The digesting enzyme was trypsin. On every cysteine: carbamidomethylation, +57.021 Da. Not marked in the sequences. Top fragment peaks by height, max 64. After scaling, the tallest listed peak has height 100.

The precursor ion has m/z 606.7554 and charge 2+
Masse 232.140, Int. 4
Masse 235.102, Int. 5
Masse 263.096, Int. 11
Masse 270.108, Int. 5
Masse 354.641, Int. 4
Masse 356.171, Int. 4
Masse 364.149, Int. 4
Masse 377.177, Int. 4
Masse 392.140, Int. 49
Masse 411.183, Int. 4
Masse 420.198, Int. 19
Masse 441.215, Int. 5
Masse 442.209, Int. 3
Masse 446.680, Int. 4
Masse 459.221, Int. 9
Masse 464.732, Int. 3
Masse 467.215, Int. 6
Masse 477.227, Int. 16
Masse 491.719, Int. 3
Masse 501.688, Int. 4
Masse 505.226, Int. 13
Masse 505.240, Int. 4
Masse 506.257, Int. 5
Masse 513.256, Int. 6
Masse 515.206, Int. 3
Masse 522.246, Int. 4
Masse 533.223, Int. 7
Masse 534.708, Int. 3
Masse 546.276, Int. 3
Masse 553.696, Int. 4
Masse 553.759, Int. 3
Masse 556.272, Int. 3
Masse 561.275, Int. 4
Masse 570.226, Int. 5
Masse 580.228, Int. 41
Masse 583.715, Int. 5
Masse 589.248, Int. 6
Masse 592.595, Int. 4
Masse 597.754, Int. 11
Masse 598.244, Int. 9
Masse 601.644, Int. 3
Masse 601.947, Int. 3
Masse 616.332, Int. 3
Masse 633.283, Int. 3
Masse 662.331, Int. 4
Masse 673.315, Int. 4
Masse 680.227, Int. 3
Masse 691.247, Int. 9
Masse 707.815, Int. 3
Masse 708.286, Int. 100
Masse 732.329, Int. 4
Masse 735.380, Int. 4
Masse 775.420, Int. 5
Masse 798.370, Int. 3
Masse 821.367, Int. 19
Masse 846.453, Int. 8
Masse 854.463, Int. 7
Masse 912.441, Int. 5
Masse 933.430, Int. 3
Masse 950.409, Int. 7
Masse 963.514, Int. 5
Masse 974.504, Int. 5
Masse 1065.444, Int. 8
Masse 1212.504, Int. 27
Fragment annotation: [(232.140, "y2 +GR"), (420.198, "y4 +GM"), (580.228, "y5 +C"), (708.286, "y6 +Q"), (354.641, "y6++"), (821.367, "y7 +I"), (411.183, "y7++"), (950.409, "y8 +E"), (1065.444, "y9 +D"), (533.223, "y9++"), (263.096, "b2 +FD"), (392.140, "b3 +E"), (505.226, "b4 +I"), (633.283, "b5 +Q"), (235.102, "a2"), (364.149, "a3"), (477.227, "a4"), (597.754, "precursor-H2O++"), (598.244, "precursor-NH3++"), (1212.504, "precursor")]
Sequence: FDEIQCGMGR
Estimated confidence: 99%
Chemical formula: C49H77N15O17S2 | Matched intensity: 65% | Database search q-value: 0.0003 | Precursor neutral mass: 1211.496 Da | Termini: one end was not made by the enzyme | Order not shown by the fragments: G7-M8, G9-R10